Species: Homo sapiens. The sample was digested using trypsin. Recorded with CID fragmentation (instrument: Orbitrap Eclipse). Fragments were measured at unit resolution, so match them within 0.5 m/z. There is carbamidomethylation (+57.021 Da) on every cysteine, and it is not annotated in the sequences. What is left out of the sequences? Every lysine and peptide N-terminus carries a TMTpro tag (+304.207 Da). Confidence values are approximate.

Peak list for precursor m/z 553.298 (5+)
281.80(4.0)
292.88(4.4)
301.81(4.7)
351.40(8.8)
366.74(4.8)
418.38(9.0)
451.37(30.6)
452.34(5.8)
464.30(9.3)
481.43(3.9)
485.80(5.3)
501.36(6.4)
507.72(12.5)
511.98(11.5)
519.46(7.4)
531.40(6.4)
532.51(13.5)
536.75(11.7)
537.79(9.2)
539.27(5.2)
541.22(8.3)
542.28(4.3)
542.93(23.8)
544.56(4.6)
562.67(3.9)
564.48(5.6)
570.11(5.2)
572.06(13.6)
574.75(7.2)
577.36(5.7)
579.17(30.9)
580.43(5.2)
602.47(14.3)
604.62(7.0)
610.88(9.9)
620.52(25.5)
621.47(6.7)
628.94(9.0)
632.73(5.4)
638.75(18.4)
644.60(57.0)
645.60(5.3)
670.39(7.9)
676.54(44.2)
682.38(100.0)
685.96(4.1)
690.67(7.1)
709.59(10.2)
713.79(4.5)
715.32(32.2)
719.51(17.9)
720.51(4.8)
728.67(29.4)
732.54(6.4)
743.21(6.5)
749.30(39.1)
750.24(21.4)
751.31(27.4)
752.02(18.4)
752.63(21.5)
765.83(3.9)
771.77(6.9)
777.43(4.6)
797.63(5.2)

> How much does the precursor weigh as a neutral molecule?
The m/z less the proton mass (1.00728), all multiplied by 5, is 2761.454 Da.

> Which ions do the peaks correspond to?
418.38 b1, 451.37 y1, 452.34 y1 isotope, 501.36 b2-H2O, 519.46 b2, 580.43 y2, 602.47 b3-H2O, 610.88 y13 3+, 620.52 b3, 621.47 b3 isotope, 628.94 b13 3+, 644.60 y14 3+, 682.38 y15 3+, 715.32 y16 3+, 719.51 b4, 720.51 b4 isotope, 751.31 y4

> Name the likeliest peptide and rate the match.
LTTVLTTHHHWDHAGGNEK
P(correct): 0.99
Other possibilities: none close

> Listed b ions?
b1, b2, b3, b4 and b13.